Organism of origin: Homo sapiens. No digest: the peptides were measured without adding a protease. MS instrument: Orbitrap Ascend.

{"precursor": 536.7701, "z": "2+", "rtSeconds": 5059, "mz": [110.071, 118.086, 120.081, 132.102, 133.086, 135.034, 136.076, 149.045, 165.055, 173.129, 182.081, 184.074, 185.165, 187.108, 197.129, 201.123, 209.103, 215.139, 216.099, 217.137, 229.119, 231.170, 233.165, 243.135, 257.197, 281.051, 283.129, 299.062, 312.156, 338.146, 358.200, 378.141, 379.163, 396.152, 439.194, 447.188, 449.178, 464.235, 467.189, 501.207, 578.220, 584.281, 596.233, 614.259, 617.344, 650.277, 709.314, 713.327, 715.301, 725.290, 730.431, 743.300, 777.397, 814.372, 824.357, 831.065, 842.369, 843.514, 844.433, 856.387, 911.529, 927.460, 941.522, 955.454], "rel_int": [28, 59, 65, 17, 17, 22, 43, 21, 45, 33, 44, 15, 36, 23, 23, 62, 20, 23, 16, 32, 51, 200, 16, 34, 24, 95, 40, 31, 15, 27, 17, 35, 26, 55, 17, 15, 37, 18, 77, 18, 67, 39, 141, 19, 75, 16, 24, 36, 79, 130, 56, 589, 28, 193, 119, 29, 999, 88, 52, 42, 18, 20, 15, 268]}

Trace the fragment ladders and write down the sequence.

The precursor sits at m/z 536.7701 with charge 2+, so the neutral mass is 1071.526 Da.

The b series goes from the N-terminus, and its starting value is a proton (1.007):
b ion 396.152: +395.145 = an unassigned stretch
b ion 467.189: +71.037 = A
b ion 596.233: +129.044 = E
b ion 743.300: +147.067 = F
b ion 842.369: +99.069 = V
b ion 955.454: +113.085 = L/I
How far from the last b ion to MH+ minus water? 99.07 = V

From these steps alone: [395.145 Da]AEFVLV. Any L could be I.

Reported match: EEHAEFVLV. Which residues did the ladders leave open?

EEH weighs 395.144, for the gap of 395.145.
The whole peptide comes to 1071.524 Da, against 1071.526 measured.

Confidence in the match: confident, 99%
Marked peaks: 118.09 [y1], 231.17 [y2], 396.15 [b3], 467.19 [b4], 596.23 [b5], 743.30 [b6], 842.37 [b7], 955.45 [b8], 378.14 [b3-H2O], 449.18 [b4-H2O], 578.22 [b5-H2O], 725.29 [b6-H2O], 824.36 [b7-H2O], 439.19 [a4], 715.30 [a6], 814.37 [a7], 927.46 [a8], 209.10 [int. HA], 338.15 [int. EHA], 110.07 [imm. H], 120.08 [imm. F]